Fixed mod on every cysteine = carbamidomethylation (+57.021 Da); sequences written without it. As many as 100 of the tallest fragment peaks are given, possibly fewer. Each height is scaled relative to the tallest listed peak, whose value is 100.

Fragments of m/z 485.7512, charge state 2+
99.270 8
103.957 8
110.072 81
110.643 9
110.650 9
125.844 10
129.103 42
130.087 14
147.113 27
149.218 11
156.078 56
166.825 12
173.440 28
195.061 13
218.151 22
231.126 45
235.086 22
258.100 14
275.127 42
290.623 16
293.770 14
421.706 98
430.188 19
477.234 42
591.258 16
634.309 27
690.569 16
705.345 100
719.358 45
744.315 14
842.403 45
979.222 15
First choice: KHATEQEK
Match confidence: firm
Chemical formula: C40H67N13O15
Calculated mass: 969.4880 Da
Matched intensity: 51%
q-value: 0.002
Precursor neutral mass: 969.488 Da
Order taken from the database: T4-E7
Peak identities:
  110.07 immonium H
  129.10 y1-H2O
  130.09 y1-NH3
  147.11 y1
  421.71 y7++
  477.23 parent-NH3++
  634.31 y5
  705.35 y6
  842.40 y7

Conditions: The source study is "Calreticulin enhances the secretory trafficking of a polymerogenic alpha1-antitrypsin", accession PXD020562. Sample source (organism): Homo sapiens. The sample: strain: Huh7.5; material: hepatoma cells; treatment: transfected with eYFP-ATZ; extract: GFP-Trap pull-down of eYFP-ATZ. The digestion used trypsin. These are HCD spectra.